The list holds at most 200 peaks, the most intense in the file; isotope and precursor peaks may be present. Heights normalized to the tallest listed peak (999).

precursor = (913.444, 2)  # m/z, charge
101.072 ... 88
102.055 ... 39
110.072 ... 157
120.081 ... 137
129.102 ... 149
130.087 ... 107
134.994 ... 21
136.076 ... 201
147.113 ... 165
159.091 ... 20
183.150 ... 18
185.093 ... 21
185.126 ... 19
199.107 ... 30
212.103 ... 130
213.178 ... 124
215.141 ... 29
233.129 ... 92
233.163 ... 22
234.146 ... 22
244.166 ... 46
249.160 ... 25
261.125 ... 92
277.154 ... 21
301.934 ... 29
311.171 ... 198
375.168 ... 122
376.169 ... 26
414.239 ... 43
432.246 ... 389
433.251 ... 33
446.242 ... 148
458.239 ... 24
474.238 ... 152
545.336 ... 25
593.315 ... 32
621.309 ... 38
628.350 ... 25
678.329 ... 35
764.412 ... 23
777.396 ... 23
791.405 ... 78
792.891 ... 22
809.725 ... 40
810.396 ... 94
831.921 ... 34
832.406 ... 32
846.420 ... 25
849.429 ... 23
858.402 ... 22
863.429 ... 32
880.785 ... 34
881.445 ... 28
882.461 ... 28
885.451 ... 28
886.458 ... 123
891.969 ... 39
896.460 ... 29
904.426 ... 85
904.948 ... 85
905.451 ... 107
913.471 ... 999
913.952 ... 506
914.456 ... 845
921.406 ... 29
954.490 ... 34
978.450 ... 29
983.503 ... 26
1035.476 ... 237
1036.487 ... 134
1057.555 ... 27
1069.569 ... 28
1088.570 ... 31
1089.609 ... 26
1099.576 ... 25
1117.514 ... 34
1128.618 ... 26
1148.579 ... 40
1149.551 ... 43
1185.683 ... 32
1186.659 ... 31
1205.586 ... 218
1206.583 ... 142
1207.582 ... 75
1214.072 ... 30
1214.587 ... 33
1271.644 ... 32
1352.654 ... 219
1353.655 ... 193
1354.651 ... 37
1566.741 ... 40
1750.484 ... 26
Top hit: YPNVFGIGDCTNLPTSK [99%]
Molecular formula: C81H124N20O26S
Theoretical neutral mass: 1824.8716 Da
Explained intensity: 50%
Bond coverage: 13 of 16
Protein match: Sulfide:quinone oxidoreductase, mitochondrial (Sqor, Q9R112)
Measured neutral mass: 1824.873 Da
Stretches of unproven order: C10-N12, P14-T15
Ions assigned:
Imm-F 120.08
y1-H2O 129.10
y1-NH3 130.09
Imm-Y 136.08
y1 147.11
internal PT 199.11
internal PN 212.10
a2 233.13
y2 234.15
b2 261.13
internal PNV 311.17
b3 375.17
b3 isotope 376.17
y4-H2O 414.24
y4 432.25
y4 isotope 433.25
a4 446.24
internal PNVF 458.24
b4 474.24
y5 545.34
b5 621.31
internal PNVFGI 628.35
b6 678.33
b7 791.41
y16(2+) 831.92
y8-NH3 846.42
y8 863.43
precursor-H2O(2+) 904.43
precursor-NH3(2+) 904.95
precursor-NH3(2+) isotope 905.45
y9 978.45
y10 1035.48
y10 isotope 1036.49
y11 1148.58
y12 1205.59
y12 isotope 1206.58
y12 2nd isotope 1207.58
y13 1352.65
y13 isotope 1353.66
y13 2nd isotope 1354.65

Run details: Organism(s): Mus musculus. Proteolytic enzyme: trypsin. Acquisition details: instrument Q Exactive HF, fragmentation HCD.